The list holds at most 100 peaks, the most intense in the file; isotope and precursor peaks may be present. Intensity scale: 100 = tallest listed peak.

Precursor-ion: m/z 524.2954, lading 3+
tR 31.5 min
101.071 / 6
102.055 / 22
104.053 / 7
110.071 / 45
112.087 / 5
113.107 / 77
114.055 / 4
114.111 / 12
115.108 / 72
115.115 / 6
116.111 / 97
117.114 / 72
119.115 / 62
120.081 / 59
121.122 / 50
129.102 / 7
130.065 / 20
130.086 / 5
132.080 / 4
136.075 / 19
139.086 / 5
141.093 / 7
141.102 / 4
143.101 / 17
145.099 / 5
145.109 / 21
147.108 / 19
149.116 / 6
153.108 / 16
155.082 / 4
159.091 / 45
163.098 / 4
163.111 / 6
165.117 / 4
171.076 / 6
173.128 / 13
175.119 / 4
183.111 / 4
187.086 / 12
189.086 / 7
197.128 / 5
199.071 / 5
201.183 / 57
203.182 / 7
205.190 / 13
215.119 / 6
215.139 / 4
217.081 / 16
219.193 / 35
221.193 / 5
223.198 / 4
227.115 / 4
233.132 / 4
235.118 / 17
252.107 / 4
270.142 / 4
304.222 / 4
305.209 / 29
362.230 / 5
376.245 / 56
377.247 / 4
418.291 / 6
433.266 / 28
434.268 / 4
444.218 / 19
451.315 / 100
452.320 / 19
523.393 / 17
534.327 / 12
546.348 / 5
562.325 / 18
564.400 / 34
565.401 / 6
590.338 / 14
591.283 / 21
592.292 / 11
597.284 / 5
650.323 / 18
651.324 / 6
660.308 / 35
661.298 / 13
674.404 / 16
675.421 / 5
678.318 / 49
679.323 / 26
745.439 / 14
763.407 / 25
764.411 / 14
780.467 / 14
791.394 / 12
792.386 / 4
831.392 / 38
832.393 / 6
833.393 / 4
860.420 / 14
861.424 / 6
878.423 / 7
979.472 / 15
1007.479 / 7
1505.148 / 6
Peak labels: 102.055 imm E, 112.087 imm R-NH3, 113.107 tag reporter, 114.111 tag reporter, 115.108 tag reporter, 115.115 tag reporter, 116.111 tag reporter, 117.114 tag reporter, 119.115 tag reporter, 121.122 tag reporter, 305.209 tag ion, 444.218 b4, 451.315 y1, 452.320 y1 iso1, 564.400 y2, 565.401 y2 iso1, 591.283 b5, 592.292 b5 iso1, 650.323 a6, 651.324 a6 iso1, 660.308 b6-H2O, 661.298 b6-NH3, 675.421 y3-H2O, 678.318 b6, 679.323 b6 iso1, 763.407 a7, 764.411 a7 iso1, 780.467 y4, 791.394 b7, 860.420 b8-H2O, 861.424 b8-H2O iso1, 878.423 b8, 979.472 a9, 1007.479 b9
Putative IDs:
1. RDATFSISELK(+304.21) (0.99)
PTMs: an iTRAQ 8-plex tag on K11
Chemical formula: C62[13C]7H115N18[15N]O22
Precursor mass error: -1.6 ppm
Bond coverage: 7 of 10
Observed mass: 1569.864 Da

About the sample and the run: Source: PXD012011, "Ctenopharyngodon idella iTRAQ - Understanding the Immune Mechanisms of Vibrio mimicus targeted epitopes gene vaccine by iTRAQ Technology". The biological material was derived from Ctenopharyngodon idella. Proteins were proteolysed with trypsin. Instrument for these spectra: Q Exactive.